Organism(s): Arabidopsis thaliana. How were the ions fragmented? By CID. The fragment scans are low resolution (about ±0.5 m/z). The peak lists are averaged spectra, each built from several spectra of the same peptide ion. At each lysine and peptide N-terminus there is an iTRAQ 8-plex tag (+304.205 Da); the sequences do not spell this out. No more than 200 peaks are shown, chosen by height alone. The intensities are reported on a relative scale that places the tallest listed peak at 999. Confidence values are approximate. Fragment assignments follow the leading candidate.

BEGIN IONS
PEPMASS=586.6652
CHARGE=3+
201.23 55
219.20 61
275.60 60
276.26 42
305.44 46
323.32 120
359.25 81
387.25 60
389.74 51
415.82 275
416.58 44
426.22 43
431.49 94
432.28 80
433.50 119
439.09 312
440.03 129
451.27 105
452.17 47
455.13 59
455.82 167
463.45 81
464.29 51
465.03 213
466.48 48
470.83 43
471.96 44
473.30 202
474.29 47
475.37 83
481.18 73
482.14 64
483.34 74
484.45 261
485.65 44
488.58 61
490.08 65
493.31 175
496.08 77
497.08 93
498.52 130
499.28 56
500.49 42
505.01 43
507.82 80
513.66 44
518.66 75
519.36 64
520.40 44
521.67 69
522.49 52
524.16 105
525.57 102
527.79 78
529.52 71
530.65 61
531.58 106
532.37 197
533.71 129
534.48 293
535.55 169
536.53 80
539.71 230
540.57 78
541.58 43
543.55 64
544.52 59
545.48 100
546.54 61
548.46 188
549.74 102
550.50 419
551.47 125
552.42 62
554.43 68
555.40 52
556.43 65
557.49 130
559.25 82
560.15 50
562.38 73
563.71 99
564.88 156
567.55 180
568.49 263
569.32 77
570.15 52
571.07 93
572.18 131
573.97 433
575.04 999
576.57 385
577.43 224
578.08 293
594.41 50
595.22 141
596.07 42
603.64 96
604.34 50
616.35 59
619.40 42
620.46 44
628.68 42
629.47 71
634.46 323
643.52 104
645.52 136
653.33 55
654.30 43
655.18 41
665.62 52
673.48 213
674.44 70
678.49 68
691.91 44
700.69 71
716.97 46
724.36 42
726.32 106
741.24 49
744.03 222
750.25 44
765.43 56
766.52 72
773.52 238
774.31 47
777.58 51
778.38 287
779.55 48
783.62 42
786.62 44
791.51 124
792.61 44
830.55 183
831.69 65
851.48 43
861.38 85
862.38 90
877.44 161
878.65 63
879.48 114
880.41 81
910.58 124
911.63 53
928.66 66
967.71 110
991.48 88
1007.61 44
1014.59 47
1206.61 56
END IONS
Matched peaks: y3 +SPR 359.25; y4 +N 473.30; y6 +TV 673.48; y9(2+) +PSA 465.03; y10(2+) +G 493.31; y11(2+) +Q 557.49; b2 +QV 532.37; b3 +L 645.52; b4 +Q 773.52; b5 +G 830.55; b7 +PS 1014.59; b10(2+) +ATV 643.52; b12(2+) +NS 744.03; b6-17 910.58; b8-18(2+) 534.48; b10-18(2+) 634.46; y4 13C 474.29; y6 13C 674.44; b5 13C 831.69; b6-17 13C 911.63
Potential peptides:
* QVLQGPSATVNSPR [0.99]
Elemental formula: C68[13C]7H128N23[15N]O24
Calculated monoisotopic mass: 1756.9739 Da
Share of listed intensity explained: 19%
Backbone bonds with an ion: 9 of 13
Protein: Eukaryotic translation initiation factor 4G (EIF4G, Q76E23)
Protein positions: 1518-1531
Species: Arabidopsis thaliana
Residues the ladder does not order: Q1-V2, P6-S7, T9-V10, P13-R14